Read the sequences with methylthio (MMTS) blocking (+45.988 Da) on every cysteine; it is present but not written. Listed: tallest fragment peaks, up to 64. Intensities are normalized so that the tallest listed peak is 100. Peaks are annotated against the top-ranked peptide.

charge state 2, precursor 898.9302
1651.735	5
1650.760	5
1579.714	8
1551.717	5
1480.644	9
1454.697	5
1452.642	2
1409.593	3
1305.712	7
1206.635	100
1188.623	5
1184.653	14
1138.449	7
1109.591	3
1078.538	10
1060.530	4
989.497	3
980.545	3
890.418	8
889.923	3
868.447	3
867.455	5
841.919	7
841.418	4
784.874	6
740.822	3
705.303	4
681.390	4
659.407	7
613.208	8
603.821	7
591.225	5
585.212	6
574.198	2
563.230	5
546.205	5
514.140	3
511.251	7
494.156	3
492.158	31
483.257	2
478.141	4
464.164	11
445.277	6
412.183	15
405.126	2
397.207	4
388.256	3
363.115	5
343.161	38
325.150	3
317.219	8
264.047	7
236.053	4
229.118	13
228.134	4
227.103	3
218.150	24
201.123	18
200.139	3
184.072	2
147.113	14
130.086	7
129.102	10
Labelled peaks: none
ID: not identified
Observed mass: 1795.846 Da

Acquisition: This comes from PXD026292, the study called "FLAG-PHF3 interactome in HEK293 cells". In terms of species, the sample is from Homo sapiens. Sample details: strain: HEK293T; material: cells (anti-FLAG immunoprecipitate); time: 48 h after transfection; extract: glycine eluate, trypsin digest. Proteolytic enzyme: trypsin. Instrument: Q Exactive; fragmentation: HCD.